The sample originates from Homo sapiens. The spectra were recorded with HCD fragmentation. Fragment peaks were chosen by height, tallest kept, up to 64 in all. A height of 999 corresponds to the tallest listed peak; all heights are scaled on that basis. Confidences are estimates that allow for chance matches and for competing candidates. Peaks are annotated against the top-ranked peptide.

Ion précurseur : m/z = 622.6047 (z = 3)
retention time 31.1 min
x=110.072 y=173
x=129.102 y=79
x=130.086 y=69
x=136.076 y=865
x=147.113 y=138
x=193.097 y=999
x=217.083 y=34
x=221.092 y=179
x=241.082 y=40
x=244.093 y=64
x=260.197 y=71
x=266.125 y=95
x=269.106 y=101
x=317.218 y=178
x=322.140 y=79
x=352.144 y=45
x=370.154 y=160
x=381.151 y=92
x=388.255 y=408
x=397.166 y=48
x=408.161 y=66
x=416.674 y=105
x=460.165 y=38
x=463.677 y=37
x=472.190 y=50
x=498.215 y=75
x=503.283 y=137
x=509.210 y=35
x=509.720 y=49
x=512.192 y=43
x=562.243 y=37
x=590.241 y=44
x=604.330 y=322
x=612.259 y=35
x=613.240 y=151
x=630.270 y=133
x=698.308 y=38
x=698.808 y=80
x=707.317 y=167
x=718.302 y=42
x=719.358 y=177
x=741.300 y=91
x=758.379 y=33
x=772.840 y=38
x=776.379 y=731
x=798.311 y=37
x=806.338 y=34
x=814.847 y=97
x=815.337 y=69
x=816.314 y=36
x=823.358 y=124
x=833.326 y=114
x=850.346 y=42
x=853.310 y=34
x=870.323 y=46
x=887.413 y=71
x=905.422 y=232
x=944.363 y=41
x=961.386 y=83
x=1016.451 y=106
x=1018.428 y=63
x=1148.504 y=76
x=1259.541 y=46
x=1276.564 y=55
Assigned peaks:
- 147.11: y1 +K
- 260.20: y2 +L
- 317.22: y3 +G
- 388.26: y4 +A
- 503.28: y5 +D
- 604.33: y6 +T
- 719.36: y7 +D
- 776.38: y8 +G
- 905.42: y9 +E
- 1148.50: y11 +DQ
- 1276.56: y12 +Q
- 707.32: y13²⁺ +H
- 772.84: y14²⁺ +M
- 823.36: y15²⁺ +T
- 221.09: b2 +GY
- 322.14: b3 +T
- 590.24: b5 +MH
- 718.30: b6 +Q
- 833.33: b7 +D
- 961.39: b8 +Q
- 129.10: y1-H2O
- 130.09: y1-NH3
- 887.41: y9-H2O
- 1016.45: y10-NH3
- 1259.54: y12-NH3
- 630.27: y12-NH3²⁺
- 698.31: y13-H2O²⁺
- 698.81: y13-NH3²⁺
- 814.85: y15-NH3²⁺
- 408.16: b7-H2O²⁺
- 944.36: b8-NH3
- 472.19: b8-H2O²⁺
- 193.10: a2
- 562.24: a5
- 217.08: DT internal
- 244.09: QD internal
- 266.13: HQ internal
- 269.11: MH internal
- 352.14: TMH-H2O internal
- 370.15: TMH internal
- 381.15: HQD internal
- 397.17: MHQ internal
- 498.22: TMHQ internal
- 509.21: HQDQ internal
- 512.19: MHQD internal
- 110.07: Imm-H
- 136.08: Imm-Y
Proposed sequence: GYTMHQDQEGDTDAGLK
Assignment confidence: 0.99
Also possible: none found
Mods: none
Theoretical neutral mass: 1864.7898 Da
Mass error: +1.3 ppm
Explained intensity: 88%
Organism: Homo sapiens
Observed mass: 1864.792 Da
Residues the ladder does not order: G1-Y2